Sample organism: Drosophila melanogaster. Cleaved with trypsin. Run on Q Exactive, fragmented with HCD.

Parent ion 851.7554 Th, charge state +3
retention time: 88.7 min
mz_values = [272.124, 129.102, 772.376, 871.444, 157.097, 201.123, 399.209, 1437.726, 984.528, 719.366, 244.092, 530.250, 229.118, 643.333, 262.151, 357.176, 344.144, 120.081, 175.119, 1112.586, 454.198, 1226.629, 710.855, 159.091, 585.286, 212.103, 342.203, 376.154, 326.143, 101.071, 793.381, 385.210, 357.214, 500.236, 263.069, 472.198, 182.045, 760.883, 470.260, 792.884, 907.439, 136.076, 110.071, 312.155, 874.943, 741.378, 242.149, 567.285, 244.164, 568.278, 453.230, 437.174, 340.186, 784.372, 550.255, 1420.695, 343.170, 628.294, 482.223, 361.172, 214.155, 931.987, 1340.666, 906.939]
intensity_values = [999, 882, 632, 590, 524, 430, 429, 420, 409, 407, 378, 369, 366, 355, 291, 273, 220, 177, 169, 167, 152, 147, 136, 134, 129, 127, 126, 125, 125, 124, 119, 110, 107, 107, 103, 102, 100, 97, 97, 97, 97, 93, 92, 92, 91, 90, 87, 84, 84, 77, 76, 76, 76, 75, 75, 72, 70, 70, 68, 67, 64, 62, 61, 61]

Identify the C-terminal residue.
R (arginine).

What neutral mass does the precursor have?
Result 2552.244 Da; calc: (m/z − 1.00728) × 3.

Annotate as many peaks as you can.
101.071 (imm. Q), 110.071 (imm. H), 129.102 (a2), 157.097 (b2), 175.119 (y1), 201.123 (internal-DL-CO), 212.103 (internal-PN), 214.155 (internal-QL-CO), 229.118 (internal-DL), 242.149 (internal-QL), 244.092 (internal-DQ), 262.151 (y2), 263.069 (internal-DM(+15.99)), 272.124 (b3), 326.143 (internal-PNN), 342.203 (internal-LLD), 344.144 (internal-DLD), 357.176 (internal-LDQ), 357.214 (a4), 376.154 (internal-LDM(+15.99)), 385.210 (b4), 399.209 (y3), 470.260 (internal-LDQL), 482.223 (b5-H2O), 500.236 (b5), 530.250 (y4), 567.285 (internal-PNNQL), 628.294 (b6), 643.333 (y5), 710.855 (y12-NH3^2), 719.366 (y12^2), 741.378 (b7), 760.883 (y13-CH4SO^2), 772.376 (y6), 784.372 (y13-NH3^2), 792.884 (y13^2), 793.381 (y13^2+i), 871.444 (y7), 874.943 (y15-CH4SO^2), 906.939 (y15^2), 907.439 (y15^2+i), 984.528 (y8), 1112.586 (y9), 1226.629 (y10), 1340.666 (y11), 1420.695 (y12-NH3), 1437.726 (y12)

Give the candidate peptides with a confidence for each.
* GVDLDQLLDM(+15.99)PNNQLVELMHSR - 99%